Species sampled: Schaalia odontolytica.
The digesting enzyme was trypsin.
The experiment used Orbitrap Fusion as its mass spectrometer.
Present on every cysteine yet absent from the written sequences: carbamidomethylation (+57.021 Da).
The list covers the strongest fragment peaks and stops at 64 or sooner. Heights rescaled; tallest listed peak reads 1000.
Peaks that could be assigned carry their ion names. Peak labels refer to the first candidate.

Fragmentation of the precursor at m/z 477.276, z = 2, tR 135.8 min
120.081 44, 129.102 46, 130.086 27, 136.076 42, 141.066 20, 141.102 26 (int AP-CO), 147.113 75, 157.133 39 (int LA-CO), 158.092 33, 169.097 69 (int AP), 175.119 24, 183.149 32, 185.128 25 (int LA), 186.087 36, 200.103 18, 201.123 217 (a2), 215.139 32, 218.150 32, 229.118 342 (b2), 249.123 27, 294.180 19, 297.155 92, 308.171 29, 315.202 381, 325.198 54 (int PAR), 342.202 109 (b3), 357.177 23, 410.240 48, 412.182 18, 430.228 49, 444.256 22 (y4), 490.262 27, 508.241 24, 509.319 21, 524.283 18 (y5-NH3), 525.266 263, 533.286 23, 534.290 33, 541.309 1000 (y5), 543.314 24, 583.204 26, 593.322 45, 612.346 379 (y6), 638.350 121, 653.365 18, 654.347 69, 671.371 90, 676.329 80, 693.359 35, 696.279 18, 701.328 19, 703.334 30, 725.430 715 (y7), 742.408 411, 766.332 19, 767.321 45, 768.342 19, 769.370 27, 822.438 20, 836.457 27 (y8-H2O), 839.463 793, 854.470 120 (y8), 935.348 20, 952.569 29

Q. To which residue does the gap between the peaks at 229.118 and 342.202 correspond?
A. They sit 113.084 apart, and that matches leucine or isoleucine (L/I) (residue mass 113.084).

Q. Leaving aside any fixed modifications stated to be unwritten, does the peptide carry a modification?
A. No.

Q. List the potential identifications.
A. VELAPARPT (fairly confident, 90%)
Looks chimeric with: IPAQIDPAK (2+, m/z 476.78): y1 147.113, y2 218.150, y3 315.202, b4 410.240, y4 430.228, y5 543.314, b6 638.350, y6 671.371, y7 742.408, y8 839.463